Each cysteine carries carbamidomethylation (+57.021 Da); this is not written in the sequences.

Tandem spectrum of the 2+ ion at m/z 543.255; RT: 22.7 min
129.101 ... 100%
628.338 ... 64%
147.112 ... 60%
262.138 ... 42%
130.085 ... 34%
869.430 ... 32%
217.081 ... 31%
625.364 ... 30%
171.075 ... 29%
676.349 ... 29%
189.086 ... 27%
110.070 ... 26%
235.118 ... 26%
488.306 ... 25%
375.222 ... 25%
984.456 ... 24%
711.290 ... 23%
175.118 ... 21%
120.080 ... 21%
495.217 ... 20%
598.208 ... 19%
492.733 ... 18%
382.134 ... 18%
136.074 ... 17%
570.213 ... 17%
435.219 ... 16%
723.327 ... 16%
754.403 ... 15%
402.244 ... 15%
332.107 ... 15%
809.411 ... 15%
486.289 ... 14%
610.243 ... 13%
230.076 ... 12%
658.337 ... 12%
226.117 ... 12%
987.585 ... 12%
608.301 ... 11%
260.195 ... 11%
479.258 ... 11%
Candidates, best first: {"TDDEHLLDK": "99%"}
PTMs: none
Share of listed intensity explained: 64%
Backbone bonds with an ion: 8 of 8
Residues whose order the peaks leave open: none
Peak identities:
129.101 ... 100% "y1-H2O"
628.338 ... 64% "none"
147.112 ... 60% "y1"
262.138 ... 42% "y2"
130.085 ... 34% "y1-NH3"
869.430 ... 32% "y7"
217.081 ... 31% "b2"
625.364 ... 30% "y5"
171.075 ... 29% "none"
676.349 ... 29% "none"
189.086 ... 27% "a2"
110.070 ... 26% "Imm-H"
235.118 ... 26% "none"
488.306 ... 25% "y4"
375.222 ... 25% "y3"
984.456 ... 24% "y8"
711.290 ... 23% "b6"
175.118 ... 21% "none"
120.080 ... 21% "none"
495.217 ... 20% "int DEHL"
598.208 ... 19% "b5"
492.733 ... 18% "y8(2+)"
382.134 ... 18% "int DEH"
136.074 ... 17% "none"
570.213 ... 17% "a5"
435.219 ... 16% "y7(2+)"
723.327 ... 16% "none"
754.403 ... 15% "y6"
402.244 ... 15% "none"
332.107 ... 15% "b3"
809.411 ... 15% "none"
486.289 ... 14% "none"
610.243 ... 13% "none"
230.076 ... 12% "none"
658.337 ... 12% "none"
226.117 ... 12% "none"
987.585 ... 12% "none"
608.301 ... 11% "none"
260.195 ... 11% "none"
479.258 ... 11% "int HLLD"

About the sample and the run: Sample origin: Flavobacterium johnsoniae UW101. Experimental condition: strain: UW101; material: soluble fraction; extract: SDS-PAGE gel bands, trypsin digest. Protease used: trypsin. Analysis was carried out on Orbitrap Fusion Lumos.